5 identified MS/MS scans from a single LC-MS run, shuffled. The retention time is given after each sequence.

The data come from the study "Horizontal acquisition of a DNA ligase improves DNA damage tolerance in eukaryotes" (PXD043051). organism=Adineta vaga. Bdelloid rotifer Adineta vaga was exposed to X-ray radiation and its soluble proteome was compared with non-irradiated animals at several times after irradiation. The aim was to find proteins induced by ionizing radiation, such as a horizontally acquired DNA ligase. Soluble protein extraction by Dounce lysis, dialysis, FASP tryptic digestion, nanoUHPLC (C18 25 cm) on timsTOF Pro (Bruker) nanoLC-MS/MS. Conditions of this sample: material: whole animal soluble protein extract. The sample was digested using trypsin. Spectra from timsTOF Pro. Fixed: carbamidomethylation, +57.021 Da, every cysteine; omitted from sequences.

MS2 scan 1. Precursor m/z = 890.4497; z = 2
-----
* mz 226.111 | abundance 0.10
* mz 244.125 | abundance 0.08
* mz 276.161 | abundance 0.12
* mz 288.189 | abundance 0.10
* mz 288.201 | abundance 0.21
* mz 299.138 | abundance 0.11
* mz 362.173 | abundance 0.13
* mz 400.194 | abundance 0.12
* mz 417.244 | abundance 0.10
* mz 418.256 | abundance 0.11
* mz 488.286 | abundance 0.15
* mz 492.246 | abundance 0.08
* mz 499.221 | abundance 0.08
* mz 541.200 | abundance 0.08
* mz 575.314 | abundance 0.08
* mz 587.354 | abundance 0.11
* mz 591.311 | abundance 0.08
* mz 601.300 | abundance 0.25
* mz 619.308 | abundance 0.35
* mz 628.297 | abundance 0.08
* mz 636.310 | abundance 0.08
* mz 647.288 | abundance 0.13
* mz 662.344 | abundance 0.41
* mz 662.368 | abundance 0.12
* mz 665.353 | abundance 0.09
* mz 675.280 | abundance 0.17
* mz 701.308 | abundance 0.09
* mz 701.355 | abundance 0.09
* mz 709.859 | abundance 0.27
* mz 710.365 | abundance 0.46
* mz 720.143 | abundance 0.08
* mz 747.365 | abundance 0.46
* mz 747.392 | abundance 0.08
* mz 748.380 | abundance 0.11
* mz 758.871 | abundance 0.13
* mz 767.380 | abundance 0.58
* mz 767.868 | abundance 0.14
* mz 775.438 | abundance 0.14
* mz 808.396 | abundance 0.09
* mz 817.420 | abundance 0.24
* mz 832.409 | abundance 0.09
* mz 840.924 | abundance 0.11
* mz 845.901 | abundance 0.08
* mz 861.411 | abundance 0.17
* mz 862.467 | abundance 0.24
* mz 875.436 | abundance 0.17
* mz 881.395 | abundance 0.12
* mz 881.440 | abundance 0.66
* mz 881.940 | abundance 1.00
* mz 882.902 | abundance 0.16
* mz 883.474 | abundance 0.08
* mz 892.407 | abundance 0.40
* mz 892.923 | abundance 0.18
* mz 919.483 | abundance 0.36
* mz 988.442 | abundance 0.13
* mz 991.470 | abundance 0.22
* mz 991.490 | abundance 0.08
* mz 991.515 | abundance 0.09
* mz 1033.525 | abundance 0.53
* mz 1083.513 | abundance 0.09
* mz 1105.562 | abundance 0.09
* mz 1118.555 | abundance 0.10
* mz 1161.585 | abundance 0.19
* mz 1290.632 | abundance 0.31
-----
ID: VFDKEQNGSISSAELR
Probability correct: 0.99
Other contenders: -
Fragment assignments:
ion	m/z
y2 +LR	288.201
y3 +E	417.244
y4 +A	488.286
y5 +S	575.314
y6 +S	662.344
y7 +I	775.438
y8 +S	862.467
y9 +G	919.483
y10 +N	1033.525
y11 +Q	1161.585
y12 +E	1290.632
y13++ +K	709.859
y14++ +D	767.380
y15++ +F	840.924
b3 +VFD	362.173
b5 +KE	619.308
b6 +Q	747.365
b7 +N	861.411
b10 +GSI	1118.555
y13-NH3++	701.355
y14-NH3++	758.871
y15-NH3++	832.409
b5-H2O	601.300
b9-NH3	988.442
a5	591.311
prec-H2O++	881.440
prec-NH3++	881.940
Retention time: 33.2 min

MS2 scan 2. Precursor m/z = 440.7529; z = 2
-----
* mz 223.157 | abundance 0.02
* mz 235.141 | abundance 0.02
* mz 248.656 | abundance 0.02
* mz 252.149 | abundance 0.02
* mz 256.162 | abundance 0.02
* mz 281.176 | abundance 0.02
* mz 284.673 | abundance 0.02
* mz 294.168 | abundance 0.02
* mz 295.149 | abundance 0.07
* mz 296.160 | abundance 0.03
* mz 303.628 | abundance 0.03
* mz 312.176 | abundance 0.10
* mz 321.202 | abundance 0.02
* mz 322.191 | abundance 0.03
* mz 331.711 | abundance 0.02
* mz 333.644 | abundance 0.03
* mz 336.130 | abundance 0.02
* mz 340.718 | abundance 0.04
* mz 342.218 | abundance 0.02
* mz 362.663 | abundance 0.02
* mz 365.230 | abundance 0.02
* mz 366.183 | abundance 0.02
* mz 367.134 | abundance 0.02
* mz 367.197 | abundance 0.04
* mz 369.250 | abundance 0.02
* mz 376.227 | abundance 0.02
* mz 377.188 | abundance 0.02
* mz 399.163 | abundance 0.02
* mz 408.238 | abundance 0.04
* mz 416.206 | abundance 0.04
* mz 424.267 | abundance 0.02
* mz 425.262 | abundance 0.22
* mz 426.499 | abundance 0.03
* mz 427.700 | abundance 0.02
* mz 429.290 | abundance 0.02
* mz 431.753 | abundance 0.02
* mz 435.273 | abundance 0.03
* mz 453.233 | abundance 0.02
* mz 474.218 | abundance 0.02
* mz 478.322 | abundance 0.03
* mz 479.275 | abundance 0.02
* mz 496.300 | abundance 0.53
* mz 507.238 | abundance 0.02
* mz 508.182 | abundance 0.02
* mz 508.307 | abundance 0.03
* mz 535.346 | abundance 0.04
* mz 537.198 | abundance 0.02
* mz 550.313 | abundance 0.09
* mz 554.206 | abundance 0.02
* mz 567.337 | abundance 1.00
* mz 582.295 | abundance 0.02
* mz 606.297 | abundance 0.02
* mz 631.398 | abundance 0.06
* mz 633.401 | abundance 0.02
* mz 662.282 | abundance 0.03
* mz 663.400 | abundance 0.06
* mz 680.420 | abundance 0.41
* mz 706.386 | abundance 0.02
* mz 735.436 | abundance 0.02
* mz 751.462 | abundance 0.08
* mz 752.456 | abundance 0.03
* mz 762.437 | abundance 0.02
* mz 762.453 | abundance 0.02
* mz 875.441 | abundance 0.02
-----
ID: EALAALHR
Probability correct: 0.99
Other contenders: -
Fragment assignments:
ion	m/z
y2 +HR	312.176
y3 +L	425.262
y4 +A	496.300
y4++	248.656
y5 +A	567.337
y6 +L	680.420
y6++	340.718
y7 +A	751.462
y7++	376.227
b7	706.386
y2-H2O	294.168
y2-NH3	295.149
y3-NH3	408.238
y4-NH3	479.275
y5-NH3	550.313
y6-NH3	663.400
b3-H2O	296.160
b4-H2O	367.197
prec-H2O++	431.753
int LAAL	369.250
Retention time: 14.8 min

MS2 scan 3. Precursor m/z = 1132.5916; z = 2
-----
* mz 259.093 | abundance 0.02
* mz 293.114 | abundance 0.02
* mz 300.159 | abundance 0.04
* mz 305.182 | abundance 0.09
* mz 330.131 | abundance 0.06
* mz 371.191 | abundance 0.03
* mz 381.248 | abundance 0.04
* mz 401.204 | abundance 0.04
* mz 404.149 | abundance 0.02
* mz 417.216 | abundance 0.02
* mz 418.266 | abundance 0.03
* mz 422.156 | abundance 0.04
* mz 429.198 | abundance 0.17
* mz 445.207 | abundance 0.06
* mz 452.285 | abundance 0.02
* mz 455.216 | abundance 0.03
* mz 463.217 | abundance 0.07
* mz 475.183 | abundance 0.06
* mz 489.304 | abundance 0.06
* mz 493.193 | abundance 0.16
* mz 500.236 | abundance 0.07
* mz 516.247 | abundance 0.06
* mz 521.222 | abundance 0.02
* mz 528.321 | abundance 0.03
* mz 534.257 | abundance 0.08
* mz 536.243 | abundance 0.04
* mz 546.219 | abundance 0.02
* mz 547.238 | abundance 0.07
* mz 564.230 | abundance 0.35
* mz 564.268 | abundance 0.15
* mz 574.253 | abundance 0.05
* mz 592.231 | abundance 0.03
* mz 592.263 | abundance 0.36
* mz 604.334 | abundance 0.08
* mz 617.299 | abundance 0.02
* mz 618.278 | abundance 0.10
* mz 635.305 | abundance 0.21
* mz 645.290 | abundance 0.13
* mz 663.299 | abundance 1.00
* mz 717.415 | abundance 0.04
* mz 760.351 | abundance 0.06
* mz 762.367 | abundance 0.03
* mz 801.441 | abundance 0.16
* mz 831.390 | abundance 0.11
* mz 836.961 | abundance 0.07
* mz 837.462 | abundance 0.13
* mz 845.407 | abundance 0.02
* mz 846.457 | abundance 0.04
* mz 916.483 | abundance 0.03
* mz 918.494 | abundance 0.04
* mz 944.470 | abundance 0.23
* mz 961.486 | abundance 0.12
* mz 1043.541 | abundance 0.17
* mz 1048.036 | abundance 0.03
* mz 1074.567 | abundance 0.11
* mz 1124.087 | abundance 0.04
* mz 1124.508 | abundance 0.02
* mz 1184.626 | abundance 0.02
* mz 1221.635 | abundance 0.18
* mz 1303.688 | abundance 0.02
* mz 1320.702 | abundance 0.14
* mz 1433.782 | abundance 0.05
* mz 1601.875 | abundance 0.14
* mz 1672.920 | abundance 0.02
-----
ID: VAEEYAPAIVFIDEIDAIGTK
Probability correct: 0.99
Other contenders: -
Fragment assignments:
ion	m/z
y3 +GTK	305.182
y4 +I	418.266
y5 +A	489.304
y6 +D	604.334
y7 +I	717.415
y8 +E	846.457
y9 +D	961.486
y10 +I	1074.567
y11 +F	1221.635
y12 +V	1320.702
y13 +I	1433.782
y15 +PA	1601.875
y15++	801.441
y16 +A	1672.920
y16++	836.961
y17++ +Y	918.494
b3 +VAE	300.159
b4 +E	429.198
b5 +Y	592.263
b6 +A	663.299
b7 +P	760.351
b8 +A	831.390
b9 +I	944.470
b10 +V	1043.541
b12 +FI	1303.688
b5-H2O	574.253
b6-H2O	645.290
a4	401.204
a5	564.268
a6	635.305
a9	916.483
int EE	259.093
int EY	293.114
int AEE	330.131
int PAIV	381.248
int EEY	422.156
int AEEY	493.193
int PAIVF	528.321
y16++ 13C	837.462
Retention time: 97.8 min

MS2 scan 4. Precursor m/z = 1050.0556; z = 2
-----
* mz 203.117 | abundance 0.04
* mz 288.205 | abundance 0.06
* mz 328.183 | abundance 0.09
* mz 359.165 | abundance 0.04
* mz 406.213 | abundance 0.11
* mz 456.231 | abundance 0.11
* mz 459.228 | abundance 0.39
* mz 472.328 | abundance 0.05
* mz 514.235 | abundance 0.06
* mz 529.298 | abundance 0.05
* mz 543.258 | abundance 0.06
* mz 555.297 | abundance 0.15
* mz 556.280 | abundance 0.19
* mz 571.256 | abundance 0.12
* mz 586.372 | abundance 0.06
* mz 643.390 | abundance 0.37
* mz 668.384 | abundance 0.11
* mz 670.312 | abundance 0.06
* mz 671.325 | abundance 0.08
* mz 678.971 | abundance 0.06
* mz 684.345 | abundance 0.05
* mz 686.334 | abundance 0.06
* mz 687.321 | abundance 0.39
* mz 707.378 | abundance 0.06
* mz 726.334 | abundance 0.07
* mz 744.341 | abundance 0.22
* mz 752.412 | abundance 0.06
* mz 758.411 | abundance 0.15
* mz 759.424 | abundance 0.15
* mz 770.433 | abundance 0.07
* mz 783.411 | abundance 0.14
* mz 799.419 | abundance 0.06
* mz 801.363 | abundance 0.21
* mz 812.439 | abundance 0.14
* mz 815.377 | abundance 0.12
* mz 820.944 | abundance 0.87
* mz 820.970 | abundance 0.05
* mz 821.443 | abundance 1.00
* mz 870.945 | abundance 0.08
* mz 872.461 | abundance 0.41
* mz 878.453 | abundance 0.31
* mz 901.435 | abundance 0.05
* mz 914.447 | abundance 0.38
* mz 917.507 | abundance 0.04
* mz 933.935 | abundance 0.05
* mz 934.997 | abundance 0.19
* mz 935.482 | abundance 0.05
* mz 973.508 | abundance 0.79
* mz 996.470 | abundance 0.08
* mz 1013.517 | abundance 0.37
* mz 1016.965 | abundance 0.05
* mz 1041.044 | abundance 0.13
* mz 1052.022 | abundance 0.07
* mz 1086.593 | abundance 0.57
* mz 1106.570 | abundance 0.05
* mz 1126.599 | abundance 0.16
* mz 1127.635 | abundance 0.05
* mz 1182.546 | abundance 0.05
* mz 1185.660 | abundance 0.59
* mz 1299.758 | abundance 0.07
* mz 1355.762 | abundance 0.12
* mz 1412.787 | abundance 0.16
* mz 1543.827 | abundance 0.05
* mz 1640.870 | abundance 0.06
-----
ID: MVLDPMGGIVLTNDGNAILR
Probability correct: 0.99
Other contenders: -
Fragment assignments:
ion	m/z
y2 +LR	288.205
y4 +AI	472.328
y5 +N	586.372
y6 +G	643.390
y7 +D	758.411
y8 +N	872.461
y9 +T	973.508
y10 +L	1086.593
y11 +V	1185.660
y13 +GI	1355.762
y14 +G	1412.787
y15 +M	1543.827
y16 +P	1640.870
y16++	820.944
y17++ +D	878.453
y18++ +L	934.997
b4	459.228
b5 +P	556.280
b6 +M	687.321
b7 +G	744.341
b8 +G	801.363
b9 +I	914.447
b10 +V	1013.517
b11 +L	1126.599
y16-NH3++	812.439
b7-H2O	726.334
prec-H2O++	1041.044
int PMGGI	456.231
int PMGGIV	555.297
y16++ 13C	821.443
Retention time: 87.8 min

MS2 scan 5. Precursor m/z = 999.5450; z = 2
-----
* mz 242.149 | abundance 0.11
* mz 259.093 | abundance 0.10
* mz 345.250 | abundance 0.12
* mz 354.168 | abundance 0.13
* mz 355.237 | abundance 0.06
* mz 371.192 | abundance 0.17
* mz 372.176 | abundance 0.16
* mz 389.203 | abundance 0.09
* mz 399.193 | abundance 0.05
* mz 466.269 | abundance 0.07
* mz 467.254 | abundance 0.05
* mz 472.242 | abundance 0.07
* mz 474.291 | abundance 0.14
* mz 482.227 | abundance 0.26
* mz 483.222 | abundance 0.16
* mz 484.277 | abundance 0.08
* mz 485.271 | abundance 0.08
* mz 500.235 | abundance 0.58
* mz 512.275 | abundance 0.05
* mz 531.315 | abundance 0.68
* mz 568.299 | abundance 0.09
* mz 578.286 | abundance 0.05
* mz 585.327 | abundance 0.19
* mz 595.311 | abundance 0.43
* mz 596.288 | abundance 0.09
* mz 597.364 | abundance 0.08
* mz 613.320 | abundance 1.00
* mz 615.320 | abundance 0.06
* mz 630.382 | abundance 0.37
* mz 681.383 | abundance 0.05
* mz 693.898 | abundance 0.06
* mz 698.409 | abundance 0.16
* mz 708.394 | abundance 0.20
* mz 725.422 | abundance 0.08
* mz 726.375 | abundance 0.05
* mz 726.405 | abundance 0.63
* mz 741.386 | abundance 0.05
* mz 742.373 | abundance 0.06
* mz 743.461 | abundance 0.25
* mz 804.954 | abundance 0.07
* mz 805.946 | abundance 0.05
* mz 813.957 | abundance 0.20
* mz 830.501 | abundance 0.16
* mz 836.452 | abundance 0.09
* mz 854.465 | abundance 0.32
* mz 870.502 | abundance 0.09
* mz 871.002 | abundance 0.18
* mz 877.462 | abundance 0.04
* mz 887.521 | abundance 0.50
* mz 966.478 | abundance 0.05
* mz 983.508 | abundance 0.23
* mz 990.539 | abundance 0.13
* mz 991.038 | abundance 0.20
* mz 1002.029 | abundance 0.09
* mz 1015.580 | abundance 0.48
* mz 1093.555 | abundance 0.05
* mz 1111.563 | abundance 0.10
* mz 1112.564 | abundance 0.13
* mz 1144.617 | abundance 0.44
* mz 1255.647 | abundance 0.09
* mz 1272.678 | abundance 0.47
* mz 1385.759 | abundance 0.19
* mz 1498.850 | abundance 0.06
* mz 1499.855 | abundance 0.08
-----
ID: EELQLLQEQGSLVGEVVK
Probability correct: 0.99
Other contenders: -
Fragment assignments:
ion	m/z
y3 +VVK	345.250
y4 +E	474.291
y5 +G	531.315
y6 +V	630.382
y7 +L	743.461
y8 +S	830.501
y9 +G	887.521
y10 +Q	1015.580
y11 +E	1144.617
y12 +Q	1272.678
y13 +L	1385.759
y14 +L	1498.850
y15++ +Q	813.957
y16++ +L	870.502
b2 +EE	259.093
b3 +L	372.176
b4 +Q	500.235
b5 +L	613.320
b6 +L	726.405
b7 +Q	854.465
b8 +E	983.508
b9 +Q	1111.563
y12-NH3	1255.647
y15-H2O++	804.954
b3-H2O	354.168
b4-H2O	482.227
b5-H2O	595.311
b5-NH3	596.288
b6-H2O	708.394
b7-H2O	836.452
b8-NH3	966.478
b9-H2O	1093.555
a4	472.242
a5	585.327
a6	698.409
prec-H2O++	990.539
prec-NH3++	991.038
int LQ	242.149
int LQL	355.237
int ELQ	371.192
int ELQL	484.277
b9 13C	1112.564
y14 13C	1499.855
Retention time: 78.5 min